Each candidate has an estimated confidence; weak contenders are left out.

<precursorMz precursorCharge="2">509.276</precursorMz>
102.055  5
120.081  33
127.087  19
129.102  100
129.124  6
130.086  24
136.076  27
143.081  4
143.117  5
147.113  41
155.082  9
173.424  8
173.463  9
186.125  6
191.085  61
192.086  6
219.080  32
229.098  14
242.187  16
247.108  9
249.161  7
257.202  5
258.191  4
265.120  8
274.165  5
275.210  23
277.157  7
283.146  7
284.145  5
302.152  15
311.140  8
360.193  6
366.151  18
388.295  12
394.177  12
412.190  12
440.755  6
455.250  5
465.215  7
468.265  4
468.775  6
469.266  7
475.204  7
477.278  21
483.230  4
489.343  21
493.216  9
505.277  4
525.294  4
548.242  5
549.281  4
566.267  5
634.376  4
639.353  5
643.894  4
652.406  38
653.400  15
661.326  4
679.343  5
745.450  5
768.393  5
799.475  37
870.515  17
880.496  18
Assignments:
m/z 147.113: y1
m/z 275.210: y2
m/z 388.295: y3
m/z 489.343: y4
m/z 652.406: y5
m/z 799.475: y6
m/z 870.515: y7
m/z 219.080: b2
m/z 366.151: b3
m/z 129.102: y1-H2O
m/z 130.086: y1-NH3
m/z 155.082: b2-CH4SO
m/z 302.152: b3-CH4SO
m/z 465.215: b4-CH4SO
m/z 566.267: b5-CH4SO
m/z 191.085: a2
m/z 477.278: parent-CH4SO++
m/z 242.187: internal LK
m/z 247.108: internal YT-H2O
m/z 265.120: internal YT
m/z 283.146: internal FY-CO
m/z 311.140: internal FY
m/z 394.177: internal FYT-H2O
m/z 412.190: internal FYT
m/z 483.230: internal AFYT
m/z 120.081: imm(F)
m/z 136.076: imm(Y)
m/z 192.086: a2 M+1
Ranking:
  M(ox)AFYTLKK - almost certain, 99%
Formula: C48H76N10O12S; Cleavages seen: 7 of 7; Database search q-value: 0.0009; Species: Fusobacterium nucleatum; Measured neutral mass: 1016.537 Da; Residues whose order the peaks leave open: none

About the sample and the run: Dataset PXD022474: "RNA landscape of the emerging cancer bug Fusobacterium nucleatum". Derived from Fusobacterium nucleatum subsp. nucleatum ATCC 23726. Conditions of this sample: strain: ATCC 23726. Peptides were generated by digestion with trypsin. Instrument: Orbitrap Fusion, HCD.